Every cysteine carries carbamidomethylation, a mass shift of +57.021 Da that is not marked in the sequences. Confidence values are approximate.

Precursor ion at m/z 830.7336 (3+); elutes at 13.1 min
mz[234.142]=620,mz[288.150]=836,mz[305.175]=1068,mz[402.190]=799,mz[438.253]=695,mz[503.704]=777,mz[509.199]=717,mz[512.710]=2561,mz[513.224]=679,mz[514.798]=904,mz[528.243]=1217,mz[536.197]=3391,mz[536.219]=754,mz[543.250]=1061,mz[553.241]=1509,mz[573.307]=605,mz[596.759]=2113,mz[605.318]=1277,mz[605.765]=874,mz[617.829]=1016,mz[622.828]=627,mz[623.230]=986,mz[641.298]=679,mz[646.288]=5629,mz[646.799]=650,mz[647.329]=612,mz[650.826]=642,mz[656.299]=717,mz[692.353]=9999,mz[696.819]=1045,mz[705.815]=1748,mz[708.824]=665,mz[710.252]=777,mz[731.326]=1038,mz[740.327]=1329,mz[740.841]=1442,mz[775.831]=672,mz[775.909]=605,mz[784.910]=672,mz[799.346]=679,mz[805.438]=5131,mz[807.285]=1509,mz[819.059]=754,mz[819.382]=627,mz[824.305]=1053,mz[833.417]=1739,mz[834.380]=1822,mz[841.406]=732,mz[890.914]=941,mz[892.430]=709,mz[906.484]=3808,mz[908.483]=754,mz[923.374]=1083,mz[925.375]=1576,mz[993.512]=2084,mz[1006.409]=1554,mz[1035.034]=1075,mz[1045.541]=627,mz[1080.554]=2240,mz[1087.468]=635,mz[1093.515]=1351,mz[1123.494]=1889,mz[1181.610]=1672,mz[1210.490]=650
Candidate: M[+31.9898]SGDLSSNVTVSVTSSTISSNVASK (fairly high)
Monoisotopic mass: 2489.1803 Da
Intensity explained: 46%
Bonds covered: 15 of 24
Protein: Keratin, type II cytoskeletal 2 epidermal (KRT2, P35908)
Protein positions: 491-515
Precursor neutral mass: 2489.179 Da
Residues whose order the peaks leave open: M1-L5, T10-V11, S12-V13, S20-V22, S24-K25
Explained peaks: 234.142 = y2, 288.150 = y3-NH3, 305.175 = y3, 536.197 = b5, 605.318 = y6, 623.230 = b6, 692.353 = y7, 710.252 = b7, 775.909 = y16-NH3^2, 805.438 = y8, 807.285 = b8-NH3, 824.305 = b8, 906.484 = y9, 923.374 = b9, 993.512 = y10, 1006.409 = b10-H2O, 1080.554 = y11, 1123.494 = b11, 1181.610 = y12

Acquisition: The sample under study is from Homo sapiens. The peptides result from digestion with trypsin. MS instrument: timsTOF Pro | fragmentation: CID.